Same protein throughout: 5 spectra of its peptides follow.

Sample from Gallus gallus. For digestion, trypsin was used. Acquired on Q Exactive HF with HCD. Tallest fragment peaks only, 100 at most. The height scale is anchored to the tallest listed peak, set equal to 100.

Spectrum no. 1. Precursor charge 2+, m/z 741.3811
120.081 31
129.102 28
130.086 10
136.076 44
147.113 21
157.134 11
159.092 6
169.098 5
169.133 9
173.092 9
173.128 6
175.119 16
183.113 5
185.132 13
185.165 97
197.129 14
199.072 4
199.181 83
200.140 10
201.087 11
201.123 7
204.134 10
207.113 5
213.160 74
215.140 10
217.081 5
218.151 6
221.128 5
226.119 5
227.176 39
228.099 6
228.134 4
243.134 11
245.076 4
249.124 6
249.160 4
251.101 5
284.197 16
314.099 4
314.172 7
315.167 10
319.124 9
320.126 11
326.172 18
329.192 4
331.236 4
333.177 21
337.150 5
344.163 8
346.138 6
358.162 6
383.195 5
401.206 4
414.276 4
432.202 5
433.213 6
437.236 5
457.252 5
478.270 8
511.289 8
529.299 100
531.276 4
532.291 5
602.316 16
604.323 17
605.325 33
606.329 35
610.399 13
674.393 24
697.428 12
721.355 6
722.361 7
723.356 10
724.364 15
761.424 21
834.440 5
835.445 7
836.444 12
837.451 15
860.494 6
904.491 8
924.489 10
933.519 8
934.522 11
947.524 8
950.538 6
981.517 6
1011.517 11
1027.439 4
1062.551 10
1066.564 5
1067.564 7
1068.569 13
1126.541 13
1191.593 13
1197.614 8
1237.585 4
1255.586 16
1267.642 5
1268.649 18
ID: LLEDSYSPVM(ox)LAK (confidence 99%)
Interpreted peaks: 147.11 [y1], 218.15 [y2], 331.24 [y3], 478.27 [y4], 674.39 [y6], 761.42 [y7], 924.49 [y8], 1011.52 [y9], 1126.54 [y10], 1255.59 [y11], 227.18 [b2], 129.10 [y1-H2O], 130.09 [y1-NH3], 200.14 [y2-H2O], 201.12 [y2-NH3], 697.43 [y7-CH4SO], 860.49 [y8-CH4SO], 947.52 [y9-CH4SO], 1062.55 [y10-CH4SO], 1191.59 [y11-CH4SO], 1237.59 [y11-H2O], 199.18 [a2], 344.16 [int PVM(ox)], 358.16 [int LED], 457.25 [int PVM(ox)L], 136.08 [imm(Y)]

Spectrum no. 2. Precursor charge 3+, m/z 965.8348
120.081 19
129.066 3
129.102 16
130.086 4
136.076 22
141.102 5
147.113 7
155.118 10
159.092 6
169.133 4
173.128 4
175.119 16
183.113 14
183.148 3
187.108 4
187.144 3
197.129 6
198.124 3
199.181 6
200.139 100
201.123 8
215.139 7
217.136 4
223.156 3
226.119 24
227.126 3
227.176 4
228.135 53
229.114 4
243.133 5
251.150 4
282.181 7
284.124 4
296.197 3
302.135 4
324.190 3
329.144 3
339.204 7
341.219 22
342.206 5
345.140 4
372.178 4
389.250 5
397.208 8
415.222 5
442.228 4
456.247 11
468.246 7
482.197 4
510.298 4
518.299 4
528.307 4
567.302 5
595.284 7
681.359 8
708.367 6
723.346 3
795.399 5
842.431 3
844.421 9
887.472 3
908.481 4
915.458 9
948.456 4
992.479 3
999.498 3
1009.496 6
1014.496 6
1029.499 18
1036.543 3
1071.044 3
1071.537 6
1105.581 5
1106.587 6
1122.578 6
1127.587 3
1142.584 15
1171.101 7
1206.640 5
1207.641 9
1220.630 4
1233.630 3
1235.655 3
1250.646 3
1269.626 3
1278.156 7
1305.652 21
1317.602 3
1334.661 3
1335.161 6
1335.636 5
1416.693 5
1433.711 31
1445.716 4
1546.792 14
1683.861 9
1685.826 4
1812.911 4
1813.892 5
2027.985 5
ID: NLIDVSLLSQEHIQYLNAYYETIR (confidence 99%)
Interpreted peaks: 175.12 [y1], 389.25 [y3], 518.30 [y4], 681.36 [y5], 844.42 [y6], 915.46 [y7], 1029.50 [y8], 1142.58 [y9], 1305.65 [y10], 1433.71 [y11], 1546.79 [y12], 1683.86 [y13], 842.43 [y13++], 1812.91 [y14], 2027.99 [y16], 1014.50 [y16++], 1071.04 [y17++], 1127.59 [y18++], 1171.10 [y19++], 1220.63 [y20++], 1278.16 [y21++], 228.14 [b2], 341.22 [b3], 456.25 [b4], 1416.69 [y11-NH3], 1269.63 [y21-NH3++], 324.19 [b3-NH3], 200.14 [a2], 173.13 [int SL-CO], 183.11 [int SL-H2O], 187.11 [int VS], 187.14 [int TI-CO], 197.13 [int TI-H2O], 199.18 [int LI-CO], 201.12 [int SL], 215.14 [int TI], 223.16 [int HI-CO], 227.18 [int LI], 251.15 [int HI], 284.12 [int DVS-H2O], 302.14 [int DVS], 342.21 [int LID], 345.14 [int SQE], 415.22 [int IDVS], 482.20 [int SQEH], 136.08 [imm(Y)], 1071.54 [y17++ iso1]

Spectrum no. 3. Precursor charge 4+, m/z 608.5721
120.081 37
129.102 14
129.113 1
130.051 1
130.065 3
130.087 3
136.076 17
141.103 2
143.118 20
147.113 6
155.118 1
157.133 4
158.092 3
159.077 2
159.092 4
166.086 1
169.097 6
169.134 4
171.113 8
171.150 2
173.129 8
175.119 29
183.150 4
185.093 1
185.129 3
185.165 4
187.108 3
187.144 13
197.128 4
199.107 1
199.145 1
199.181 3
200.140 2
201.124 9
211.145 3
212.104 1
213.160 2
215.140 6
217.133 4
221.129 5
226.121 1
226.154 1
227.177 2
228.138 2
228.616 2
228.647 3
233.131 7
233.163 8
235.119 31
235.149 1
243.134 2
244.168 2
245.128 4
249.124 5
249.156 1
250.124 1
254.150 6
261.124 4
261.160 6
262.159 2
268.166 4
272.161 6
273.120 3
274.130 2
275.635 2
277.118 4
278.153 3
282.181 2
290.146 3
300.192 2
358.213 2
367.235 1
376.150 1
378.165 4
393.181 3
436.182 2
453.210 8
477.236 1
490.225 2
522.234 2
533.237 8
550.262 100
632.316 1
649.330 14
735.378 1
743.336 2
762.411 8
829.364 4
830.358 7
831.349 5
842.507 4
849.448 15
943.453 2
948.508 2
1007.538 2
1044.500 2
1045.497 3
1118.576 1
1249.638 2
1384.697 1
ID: HPTGEKPFLTFEVVSLVPYDR (confidence 99%)
Interpreted peaks: 175.12 [y1], 290.15 [y2], 453.21 [y3], 550.26 [y4], 275.64 [y4++], 649.33 [y5], 762.41 [y6], 849.45 [y7], 948.51 [y8], 235.12 [b2], 522.23 [b5], 1007.54 [b9], 1384.70 [b12], 158.09 [y1-NH3], 273.12 [y2-NH3], 436.18 [y3-NH3], 533.24 [y4-NH3], 632.32 [b6-H2O], 159.08 [int TG], 169.10 [int VS-H2O], 169.13 [int VP-CO], 171.11 [int PT-CO], 171.15 [int VV-CO], 173.13 [int SL-CO], 185.17 [int LV-CO], 187.11 [int VS], 187.14 [int LT-CO], 197.13 [int VP], 199.11 [int PT], 199.15 [int VV], 201.12 [int SL], 213.16 [int LV], 215.14 [int LT], 217.13 [int PF-CO], 221.13 [int TF-CO], 226.15 [int KP], 233.13 [int PY-CO], 233.16 [int FL-CO], 245.13 [int PF], 249.12 [int TF], 261.12 [int PY], 261.16 [int FL], 277.12 [int FE], 282.18 [int VSL-H2O], 300.19 [int VSL], 358.21 [int PFL], 376.15 [int PYD], 378.17 [int TFE], 477.24 [int TFEV], 120.08 [imm(F)], 129.11 [imm(R)], 136.08 [imm(Y)]

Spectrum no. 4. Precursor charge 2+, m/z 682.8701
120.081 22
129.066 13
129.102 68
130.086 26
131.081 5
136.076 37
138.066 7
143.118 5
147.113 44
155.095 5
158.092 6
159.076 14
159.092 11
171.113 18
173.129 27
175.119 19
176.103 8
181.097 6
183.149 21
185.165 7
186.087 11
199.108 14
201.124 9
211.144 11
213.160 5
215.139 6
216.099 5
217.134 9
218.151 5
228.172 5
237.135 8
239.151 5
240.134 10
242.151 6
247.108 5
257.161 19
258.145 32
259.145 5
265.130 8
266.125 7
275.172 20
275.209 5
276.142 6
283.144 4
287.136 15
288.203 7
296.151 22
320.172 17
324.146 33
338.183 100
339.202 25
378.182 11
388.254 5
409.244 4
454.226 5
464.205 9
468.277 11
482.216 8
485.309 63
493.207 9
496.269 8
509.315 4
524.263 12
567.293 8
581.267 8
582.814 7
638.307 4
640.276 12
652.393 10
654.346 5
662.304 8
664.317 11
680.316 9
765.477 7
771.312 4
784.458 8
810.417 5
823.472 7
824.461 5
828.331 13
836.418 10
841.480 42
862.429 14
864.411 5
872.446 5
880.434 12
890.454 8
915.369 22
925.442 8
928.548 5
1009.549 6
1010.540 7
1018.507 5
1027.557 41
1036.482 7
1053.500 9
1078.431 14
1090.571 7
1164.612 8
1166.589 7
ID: TVHWGTPTPLQK (confidence 99%)
Interpreted peaks: 147.11 [y1], 275.17 [y2], 388.25 [y3], 485.31 [y4], 784.46 [y7], 841.48 [y8], 1027.56 [y9], 1164.61 [y10], 582.81 [y10++], 201.12 [b2], 338.18 [b3], 524.26 [b4], 880.43 [b8], 1090.57 [b10], 129.10 [y1-H2O], 130.09 [y1-NH3], 257.16 [y2-H2O], 258.15 [y2-NH3], 823.47 [y8-H2O], 1009.55 [y9-H2O], 1010.54 [y9-NH3], 320.17 [b3-H2O], 664.32 [b6-H2O], 862.43 [b8-H2O], 173.13 [a2], 496.27 [a4], 131.08 [int GT-CO], 159.08 [int GT], 171.11 [int TP-CO], 181.10 [int TP-H2O], 183.15 [int PL-CO], 199.11 [int TP], 211.14 [int PL], 237.14 [int VH], 242.15 [int LQ], 296.15 [int HW-CO], 324.15 [int HW], 339.20 [int PLQ], 409.24 [int PTPL], 482.22 [int HWGT], 159.09 [imm(W)]

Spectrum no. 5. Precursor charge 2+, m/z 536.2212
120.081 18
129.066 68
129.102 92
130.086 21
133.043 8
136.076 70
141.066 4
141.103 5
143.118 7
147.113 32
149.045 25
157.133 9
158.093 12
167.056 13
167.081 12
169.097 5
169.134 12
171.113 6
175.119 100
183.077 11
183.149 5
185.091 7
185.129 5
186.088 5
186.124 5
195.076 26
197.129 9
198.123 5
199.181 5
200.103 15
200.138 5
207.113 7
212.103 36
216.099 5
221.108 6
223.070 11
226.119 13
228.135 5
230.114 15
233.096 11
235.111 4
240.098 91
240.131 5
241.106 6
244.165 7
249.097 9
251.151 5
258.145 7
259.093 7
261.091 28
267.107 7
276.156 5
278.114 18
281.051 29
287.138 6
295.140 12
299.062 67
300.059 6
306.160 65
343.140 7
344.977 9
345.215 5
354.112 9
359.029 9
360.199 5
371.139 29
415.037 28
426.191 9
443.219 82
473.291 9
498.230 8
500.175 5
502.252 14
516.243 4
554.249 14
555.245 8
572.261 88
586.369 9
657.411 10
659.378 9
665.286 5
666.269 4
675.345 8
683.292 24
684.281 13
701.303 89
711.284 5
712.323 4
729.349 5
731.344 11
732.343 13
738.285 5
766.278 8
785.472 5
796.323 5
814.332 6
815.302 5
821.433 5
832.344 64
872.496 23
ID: (pyro)-QQMEEHMR (confidence 99%)
Interpreted peaks: 175.12 [y1], 306.16 [y2], 443.22 [y3], 572.26 [y4], 701.30 [y5], 832.34 [y6], 240.10 [b2], 371.14 [b3], 766.28 [b6], 158.09 [y1-NH3], 426.19 [y3-NH3], 554.25 [y4-H2O], 683.29 [y5-H2O], 684.28 [y5-NH3], 814.33 [y6-H2O], 223.07 [b2-NH3], 354.11 [b3-NH3], 212.10 [a2], 343.14 [a3], 738.29 [a6], 233.10 [int ME-CO], 249.10 [int EH-H2O], 259.09 [int EE], 261.09 [int ME], 267.11 [int EH]

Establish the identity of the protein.
Xaa-Pro aminopeptidase 2 (XPNPEP2, A0A8V0YRT8).

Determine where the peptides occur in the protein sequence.
QQMEEHMR (383-390), LLEDSYSPVMLAK (500-512), TVHWGTPTPLQK (623-634), HPTGEKPFLTFEVVSLVPYDR (739-759), NLIDVSLLSQEHIQYLNAYYETIR (760-783).

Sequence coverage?
Of the 840 residues in the protein, the peptides cover 78, or 9%.